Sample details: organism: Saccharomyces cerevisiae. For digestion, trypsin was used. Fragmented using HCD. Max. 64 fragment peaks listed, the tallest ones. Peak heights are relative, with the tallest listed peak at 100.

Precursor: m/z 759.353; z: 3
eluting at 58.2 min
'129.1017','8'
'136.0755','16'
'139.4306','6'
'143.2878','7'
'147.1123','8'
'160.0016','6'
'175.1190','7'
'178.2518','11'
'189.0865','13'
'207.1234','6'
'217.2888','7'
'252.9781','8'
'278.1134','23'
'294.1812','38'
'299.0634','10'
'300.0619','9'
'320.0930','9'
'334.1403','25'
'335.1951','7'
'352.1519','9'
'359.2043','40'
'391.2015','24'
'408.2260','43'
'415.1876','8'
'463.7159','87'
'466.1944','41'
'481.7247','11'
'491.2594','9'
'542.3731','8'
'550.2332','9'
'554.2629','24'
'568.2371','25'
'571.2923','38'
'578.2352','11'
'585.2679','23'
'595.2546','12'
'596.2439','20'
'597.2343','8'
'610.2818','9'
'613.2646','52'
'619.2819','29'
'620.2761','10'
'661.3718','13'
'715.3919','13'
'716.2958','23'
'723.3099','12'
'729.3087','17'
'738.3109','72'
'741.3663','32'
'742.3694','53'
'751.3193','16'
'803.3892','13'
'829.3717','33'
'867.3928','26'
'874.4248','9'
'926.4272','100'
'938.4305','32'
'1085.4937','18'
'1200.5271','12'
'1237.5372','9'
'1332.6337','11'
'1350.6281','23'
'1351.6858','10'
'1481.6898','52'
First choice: EQDKGHIGDQELPPEEDPSR - 90%
PTMs: none | Calculated monoisotopic mass: 2275.0353 Da | Bonds covered: 5 of 19 | Neutral mass: 2275.037 Da
Peak labels: {"175.12": "y1+", "359.20": "y3+", "415.19": "y7++", "463.72": "y8++", "481.72": "b9-H2O++", "585.27": "y5-H2O+", "619.28": "b11++", "829.37": "y7+", "926.43": "y8+", "1237.54": "b11+", "1332.63": "b12-H2O+", "1350.63": "b12+"}